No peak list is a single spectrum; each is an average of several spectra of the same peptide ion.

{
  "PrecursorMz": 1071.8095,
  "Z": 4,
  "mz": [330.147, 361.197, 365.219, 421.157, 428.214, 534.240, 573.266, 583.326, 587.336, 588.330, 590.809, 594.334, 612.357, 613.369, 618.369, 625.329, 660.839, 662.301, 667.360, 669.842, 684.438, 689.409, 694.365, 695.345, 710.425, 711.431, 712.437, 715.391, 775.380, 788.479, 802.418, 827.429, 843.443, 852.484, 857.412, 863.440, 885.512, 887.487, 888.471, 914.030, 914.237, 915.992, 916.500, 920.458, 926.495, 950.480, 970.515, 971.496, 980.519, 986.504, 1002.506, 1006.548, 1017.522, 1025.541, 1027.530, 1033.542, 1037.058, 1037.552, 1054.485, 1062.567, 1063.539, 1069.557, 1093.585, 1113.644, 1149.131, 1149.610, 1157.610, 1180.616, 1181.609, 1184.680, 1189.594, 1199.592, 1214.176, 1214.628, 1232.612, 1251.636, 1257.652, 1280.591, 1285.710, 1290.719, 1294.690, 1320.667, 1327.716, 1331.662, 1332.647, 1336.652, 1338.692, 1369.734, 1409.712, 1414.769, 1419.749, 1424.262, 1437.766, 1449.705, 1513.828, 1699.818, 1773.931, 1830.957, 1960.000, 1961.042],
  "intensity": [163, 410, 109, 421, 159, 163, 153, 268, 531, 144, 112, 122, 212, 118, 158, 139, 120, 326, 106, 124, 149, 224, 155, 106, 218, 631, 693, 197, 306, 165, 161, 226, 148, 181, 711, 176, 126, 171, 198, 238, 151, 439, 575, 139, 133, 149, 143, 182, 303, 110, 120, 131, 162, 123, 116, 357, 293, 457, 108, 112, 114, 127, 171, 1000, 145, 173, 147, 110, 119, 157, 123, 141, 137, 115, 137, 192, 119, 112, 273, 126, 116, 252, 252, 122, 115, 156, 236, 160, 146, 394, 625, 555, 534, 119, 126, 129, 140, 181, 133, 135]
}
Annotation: 618.37 [y5], 689.41 [y6], 788.48 [y7], 1113.64 [y10], 1184.68 [y11], 1285.71 [y12], 1414.77 [y13], 1513.83 [y14], 1773.93 [y16], 887.49 [y16++], 1830.96 [y17], 915.99 [y17++], 1960.00 [y18], 980.52 [y18++], 1037.06 [y19++], 1093.59 [y20++], 1157.61 [y21++], 1214.18 [y22++], 1424.26 [y25++], 863.44 [b9], 920.46 [b10], 1033.54 [b11], 1180.62 [b12], 590.81 [b12++], 1251.64 [b13], 1338.69 [b14], 669.84 [b14++], 1437.77 [b15], 971.50 [y18-H2O++], 1149.13 [y21-NH3++], 1320.67 [b14-H2O], 660.84 [b14-H2O++], 1419.75 [b15-H2O], 421.16 [PYC[Carbamidomethyl] internal], 534.24 [PYC[Carbamidomethyl]I internal], 662.30 [PYC[Carbamidomethyl]IQ internal], 775.38 [PYC[Carbamidomethyl]IQL internal], 916.50 [y17++ iso1], 1037.55 [y19++ iso1], 1181.61 [b12 iso1]
Best match: DAAGNVVVHGIFASVPYC[Carbamidomethyl]IQLLEGPYVETAPEVVAAFRPK - 99%
Chemical formula: C197H303N49O56S
Explained intensity: 49%
Bond coverage: 22 of 39

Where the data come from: Source species: Escherichia coli. Fragmentation technique: HCD.